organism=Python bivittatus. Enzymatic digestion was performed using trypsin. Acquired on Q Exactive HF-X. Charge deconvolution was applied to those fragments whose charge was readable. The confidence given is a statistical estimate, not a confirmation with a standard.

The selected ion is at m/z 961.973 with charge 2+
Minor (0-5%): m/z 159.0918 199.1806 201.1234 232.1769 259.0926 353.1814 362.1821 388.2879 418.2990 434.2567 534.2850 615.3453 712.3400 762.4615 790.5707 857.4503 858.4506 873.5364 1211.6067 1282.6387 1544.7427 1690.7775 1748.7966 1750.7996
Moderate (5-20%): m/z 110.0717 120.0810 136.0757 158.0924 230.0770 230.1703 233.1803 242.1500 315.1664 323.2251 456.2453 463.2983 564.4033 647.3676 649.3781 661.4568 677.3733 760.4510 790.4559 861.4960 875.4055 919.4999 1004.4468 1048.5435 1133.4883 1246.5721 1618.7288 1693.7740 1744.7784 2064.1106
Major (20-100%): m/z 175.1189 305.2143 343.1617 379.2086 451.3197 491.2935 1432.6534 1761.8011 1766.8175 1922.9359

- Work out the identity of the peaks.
  120.08: imm(F), 136.08: imm(Y), 158.09: y1-NH3, 159.09: imm(W), 175.12: y1, 259.09: EE internal, 305.21: intact tag, 362.18: y3-NH3, 379.21: y3, 463.30: a1, 491.29: b1, 649.38: a2, 677.37: b2, 712.34: y6, 762.46: a3, 790.46: b3, 875.41: y7, 919.50: b4, 1004.45: y8, 1048.54: b5, 1133.49: y9, 1211.61: b6, 1246.57: y10, 1282.64: b7, 1432.65: y11, 1544.74: b9, 1922.94: precursor

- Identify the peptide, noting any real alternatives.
  (+304.21)-WWIEEYAFDGFR
ID confidence: confident, 99%